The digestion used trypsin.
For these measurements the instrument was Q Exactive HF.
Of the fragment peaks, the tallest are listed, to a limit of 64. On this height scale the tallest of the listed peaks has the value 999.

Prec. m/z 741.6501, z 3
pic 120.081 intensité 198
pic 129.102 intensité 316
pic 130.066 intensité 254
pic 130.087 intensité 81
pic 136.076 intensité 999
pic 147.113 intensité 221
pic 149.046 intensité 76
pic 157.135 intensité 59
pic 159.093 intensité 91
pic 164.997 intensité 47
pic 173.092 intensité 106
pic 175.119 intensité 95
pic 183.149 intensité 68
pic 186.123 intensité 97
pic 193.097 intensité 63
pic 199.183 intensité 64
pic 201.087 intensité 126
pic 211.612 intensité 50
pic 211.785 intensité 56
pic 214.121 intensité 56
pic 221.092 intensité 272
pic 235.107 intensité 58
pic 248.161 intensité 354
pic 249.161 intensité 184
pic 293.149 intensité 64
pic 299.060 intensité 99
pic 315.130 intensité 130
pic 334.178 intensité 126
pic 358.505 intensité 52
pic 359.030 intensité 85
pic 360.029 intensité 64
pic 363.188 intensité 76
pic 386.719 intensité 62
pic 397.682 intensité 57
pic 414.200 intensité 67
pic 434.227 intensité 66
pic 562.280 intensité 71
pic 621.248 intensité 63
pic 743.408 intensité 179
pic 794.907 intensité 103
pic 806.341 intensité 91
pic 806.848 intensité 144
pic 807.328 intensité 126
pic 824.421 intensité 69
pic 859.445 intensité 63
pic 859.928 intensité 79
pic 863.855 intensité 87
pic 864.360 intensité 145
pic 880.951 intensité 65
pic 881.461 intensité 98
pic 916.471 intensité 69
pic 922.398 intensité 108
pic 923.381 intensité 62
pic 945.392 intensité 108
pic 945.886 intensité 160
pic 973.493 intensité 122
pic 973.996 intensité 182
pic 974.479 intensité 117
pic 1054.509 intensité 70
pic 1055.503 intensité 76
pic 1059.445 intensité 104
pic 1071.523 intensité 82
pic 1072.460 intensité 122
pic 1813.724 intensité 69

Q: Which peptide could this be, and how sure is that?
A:
  YGLYDFEFEHAC[+57.0215]EGAADTK | 99%

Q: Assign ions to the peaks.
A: 136.076 [imm. Y], 248.161 [y2], 129.102 [y1-H2O], 221.092 [b2], 147.113 [y1], 120.081 [imm. F], 945.886 [y16(2+) 13C], 864.360 [y15(2+) 13C], 806.848 [y14(2+) 13C], 315.130 [internal-GAAD], 334.178 [b3], 945.392 [y16(2+)], 922.398 [y9], 173.092 [y3-H2O(2+)], 1059.445 [y10], 806.341 [y14(2+)], 863.855 [y15(2+)], 130.087 [y1-NH3], 363.188 [y3], 562.280 [y6], 434.227 [y4], 193.097 [a2]

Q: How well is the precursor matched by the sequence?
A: That is an error of +1.0 ppm, since the calculated m/z is 741.6494.

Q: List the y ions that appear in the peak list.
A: y1, y2, y3, y4, y6, y9, y10, y14, y15 and y16.